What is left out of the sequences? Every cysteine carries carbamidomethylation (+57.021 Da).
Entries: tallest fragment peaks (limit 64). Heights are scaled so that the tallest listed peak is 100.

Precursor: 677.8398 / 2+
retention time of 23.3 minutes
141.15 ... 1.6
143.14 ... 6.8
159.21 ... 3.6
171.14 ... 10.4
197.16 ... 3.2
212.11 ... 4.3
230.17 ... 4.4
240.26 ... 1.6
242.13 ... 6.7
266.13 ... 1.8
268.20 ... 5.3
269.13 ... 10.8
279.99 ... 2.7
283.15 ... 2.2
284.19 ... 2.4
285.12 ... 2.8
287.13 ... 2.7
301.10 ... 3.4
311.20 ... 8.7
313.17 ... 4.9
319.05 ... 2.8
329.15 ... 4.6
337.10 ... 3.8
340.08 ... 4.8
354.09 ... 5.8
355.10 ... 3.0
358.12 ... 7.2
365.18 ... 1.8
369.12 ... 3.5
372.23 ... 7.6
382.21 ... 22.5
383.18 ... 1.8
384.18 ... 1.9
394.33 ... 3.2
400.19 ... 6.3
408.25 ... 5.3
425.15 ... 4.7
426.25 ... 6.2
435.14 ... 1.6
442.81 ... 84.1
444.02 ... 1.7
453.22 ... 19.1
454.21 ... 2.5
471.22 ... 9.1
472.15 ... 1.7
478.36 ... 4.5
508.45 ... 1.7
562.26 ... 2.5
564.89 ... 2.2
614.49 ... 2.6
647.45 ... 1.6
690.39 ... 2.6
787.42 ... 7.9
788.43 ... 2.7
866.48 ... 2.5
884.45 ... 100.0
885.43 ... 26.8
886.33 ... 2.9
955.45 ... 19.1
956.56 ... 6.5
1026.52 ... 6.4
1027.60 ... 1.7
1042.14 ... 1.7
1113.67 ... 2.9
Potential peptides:
#1 GLASAAPPQNEGSR (prob. 0.99)
Chemical formula: C55H91N19O21
Cleavages seen: 9 of 13
Neutral mass: 1353.665 Da
Stretches of unproven order: G1-L2, N10-E11, G12-R14
Ion assignments: 143.14 [a2], 171.14 [b2], 242.13 [b3], 311.20 [b4-H2O], 319.05 [y3], 329.15 [b4], 372.23 [a5], 382.21 [b5-H2O], 383.18 [b5-H2O isotope], 394.33 [y7++], 400.19 [b5], 442.81 [y8++], 453.22 [b6-H2O], 454.21 [b6-H2O isotope], 471.22 [b6], 472.15 [b6 isotope], 478.36 [y9++], 562.26 [y5], 690.39 [y6], 787.42 [y7], 788.43 [y7 isotope], 866.48 [y8-H2O], 884.45 [y8], 885.43 [y8 isotope], 955.45 [y9], 956.56 [y9 isotope], 1026.52 [y10], 1027.60 [y10 isotope], 1113.67 [y11]

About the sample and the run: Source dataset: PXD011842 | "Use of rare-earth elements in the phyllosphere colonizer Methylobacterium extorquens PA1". The biological material was derived from Methylorubrum extorquens PA1. Sample details: strain: PA1; material: bacterial cells; setting: in planta (Arabidopsis thaliana phyllosphere). Digested with trypsin. For these measurements the instrument was Orbitrap Fusion and fragmentation was done by HCD. Low-resolution MS/MS; allow 0.5 m/z on fragment masses.